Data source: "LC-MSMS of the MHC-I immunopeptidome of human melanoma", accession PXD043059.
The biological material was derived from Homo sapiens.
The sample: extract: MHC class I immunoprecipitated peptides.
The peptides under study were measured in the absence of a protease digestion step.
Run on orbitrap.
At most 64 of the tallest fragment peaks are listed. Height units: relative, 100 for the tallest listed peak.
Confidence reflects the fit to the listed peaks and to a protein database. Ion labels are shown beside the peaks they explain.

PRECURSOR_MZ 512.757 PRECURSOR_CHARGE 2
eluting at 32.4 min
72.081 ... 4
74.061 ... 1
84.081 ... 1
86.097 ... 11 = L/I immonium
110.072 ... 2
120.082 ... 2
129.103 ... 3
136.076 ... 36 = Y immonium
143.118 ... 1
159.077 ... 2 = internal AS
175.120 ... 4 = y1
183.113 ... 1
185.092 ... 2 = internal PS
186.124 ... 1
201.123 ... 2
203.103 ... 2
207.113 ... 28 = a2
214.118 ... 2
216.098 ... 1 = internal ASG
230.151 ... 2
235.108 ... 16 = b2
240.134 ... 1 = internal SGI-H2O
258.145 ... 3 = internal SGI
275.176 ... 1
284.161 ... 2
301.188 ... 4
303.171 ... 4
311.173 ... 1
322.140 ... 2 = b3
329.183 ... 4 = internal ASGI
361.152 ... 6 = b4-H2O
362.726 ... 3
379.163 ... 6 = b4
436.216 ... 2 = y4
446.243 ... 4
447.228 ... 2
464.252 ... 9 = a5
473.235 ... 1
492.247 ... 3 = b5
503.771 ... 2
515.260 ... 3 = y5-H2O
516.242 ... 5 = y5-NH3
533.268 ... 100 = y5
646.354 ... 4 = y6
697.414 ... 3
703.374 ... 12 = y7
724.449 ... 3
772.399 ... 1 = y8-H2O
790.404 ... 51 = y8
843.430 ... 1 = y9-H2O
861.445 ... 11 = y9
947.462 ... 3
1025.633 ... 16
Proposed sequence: YASGIPSSSR
Estimated probability: 99%
Modified residues: none | Chemical formula: C43H69N13O16 | Calculated mass: 1023.4985 Da | Matched intensity: 82% | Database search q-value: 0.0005 | Taxon: Homo sapiens | Measured neutral mass: 1023.499 Da | Residues the ladder does not order: none